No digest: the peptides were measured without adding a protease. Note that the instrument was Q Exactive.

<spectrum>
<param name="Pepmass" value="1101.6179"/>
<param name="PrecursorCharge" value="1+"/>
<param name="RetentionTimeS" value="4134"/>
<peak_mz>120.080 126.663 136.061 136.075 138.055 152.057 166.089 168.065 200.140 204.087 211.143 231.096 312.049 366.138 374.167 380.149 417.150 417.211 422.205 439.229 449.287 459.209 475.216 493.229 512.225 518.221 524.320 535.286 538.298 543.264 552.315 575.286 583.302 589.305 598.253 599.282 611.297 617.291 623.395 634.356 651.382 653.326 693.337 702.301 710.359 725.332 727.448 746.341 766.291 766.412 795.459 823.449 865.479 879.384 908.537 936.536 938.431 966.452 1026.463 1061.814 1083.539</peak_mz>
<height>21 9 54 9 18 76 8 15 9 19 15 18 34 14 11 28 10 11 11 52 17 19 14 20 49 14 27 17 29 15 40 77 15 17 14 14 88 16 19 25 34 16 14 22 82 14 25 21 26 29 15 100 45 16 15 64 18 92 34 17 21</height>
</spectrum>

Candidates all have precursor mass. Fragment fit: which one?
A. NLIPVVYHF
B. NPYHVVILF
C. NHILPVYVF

Answer: B
Counting the matched b and y ions gives 2 for A, 7 for B and 2 for C.

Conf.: 99%
Explained peaks: immonium F 120.080, immonium Y 136.075, y1 166.089, int. HVVI 449.287, b4 512.225, a5 583.302, b5 611.297, b6-NH3 693.337, b6 710.359, y6 727.448, a7 795.459, b7 823.449, a8 908.537, b8 936.536